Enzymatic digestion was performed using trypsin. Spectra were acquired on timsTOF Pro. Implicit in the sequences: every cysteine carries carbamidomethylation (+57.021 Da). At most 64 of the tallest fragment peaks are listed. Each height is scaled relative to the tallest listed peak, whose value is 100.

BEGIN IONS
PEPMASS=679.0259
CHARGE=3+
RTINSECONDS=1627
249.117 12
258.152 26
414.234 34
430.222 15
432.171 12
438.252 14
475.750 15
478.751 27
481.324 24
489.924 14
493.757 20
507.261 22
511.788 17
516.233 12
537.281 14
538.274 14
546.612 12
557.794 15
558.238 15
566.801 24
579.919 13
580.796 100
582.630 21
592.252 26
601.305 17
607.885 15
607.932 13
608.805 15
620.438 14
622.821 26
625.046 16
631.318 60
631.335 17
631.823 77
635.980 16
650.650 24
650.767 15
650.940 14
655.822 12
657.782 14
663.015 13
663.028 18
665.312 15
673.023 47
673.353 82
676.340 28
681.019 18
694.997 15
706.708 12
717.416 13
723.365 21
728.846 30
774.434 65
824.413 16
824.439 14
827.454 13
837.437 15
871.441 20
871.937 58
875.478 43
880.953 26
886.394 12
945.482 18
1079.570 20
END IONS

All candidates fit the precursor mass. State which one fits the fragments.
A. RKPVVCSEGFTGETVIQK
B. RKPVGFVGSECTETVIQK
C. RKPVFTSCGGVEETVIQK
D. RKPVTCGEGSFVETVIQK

Final answer: A, RKPVVCSEGFTGETVIQK.

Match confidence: 0.99
Assignments: 414.234 is b7^2 | 438.252 is y8^2 | 478.751 is b8^2 | 481.324 is b4 | 507.261 is b9^2 | 511.788 is y9^2 | 580.796 is b10^2 | 631.318 is b11^2 | 631.823 is b11^2 13C | 673.023 is precursor-H2O^3 | 673.353 is precursor-NH3^3 | 717.416 is y6 | 774.434 is y7 | 824.413 is b15^2 | 827.454 is b7 | 871.937 is b16-H2O^2 | 875.478 is y8 | 880.953 is b16^2 | 1079.570 is y10